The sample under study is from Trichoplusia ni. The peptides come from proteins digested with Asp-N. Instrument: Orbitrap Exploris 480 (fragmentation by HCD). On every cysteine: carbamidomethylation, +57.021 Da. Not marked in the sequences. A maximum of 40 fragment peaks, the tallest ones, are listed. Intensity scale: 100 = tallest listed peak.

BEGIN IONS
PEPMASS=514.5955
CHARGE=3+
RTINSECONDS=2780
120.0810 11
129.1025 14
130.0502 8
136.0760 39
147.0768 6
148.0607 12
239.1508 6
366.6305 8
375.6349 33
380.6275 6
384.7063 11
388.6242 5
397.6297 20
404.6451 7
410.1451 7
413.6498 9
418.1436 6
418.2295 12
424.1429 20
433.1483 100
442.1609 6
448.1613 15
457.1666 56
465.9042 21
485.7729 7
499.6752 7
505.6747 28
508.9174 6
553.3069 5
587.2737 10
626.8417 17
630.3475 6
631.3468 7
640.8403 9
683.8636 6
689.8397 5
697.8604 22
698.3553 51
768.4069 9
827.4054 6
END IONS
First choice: VRCGGGKVRYFNE
How sure: 0.90
Runners-up: nothing close
Mods: only the fixed ones
Formula: C66H104N22O19S
Theoretical neutral mass: 1540.7569 Da
Precursor mass error: +5.0 ppm
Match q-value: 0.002
Observed mass: 1540.765 Da
Order not shown by the fragments: V1-G6, V8-R9, Y10-F11
Fragment ions:
imm Y	136.0760
b12^2	697.8604
y1	148.0607
b2-17^2	120.0810
b6	587.2737
b11^2	640.8403
y1-18	130.0502
b9^2	485.7729
precursor-17^3	508.9174
b2-17	239.1508
y6	827.4054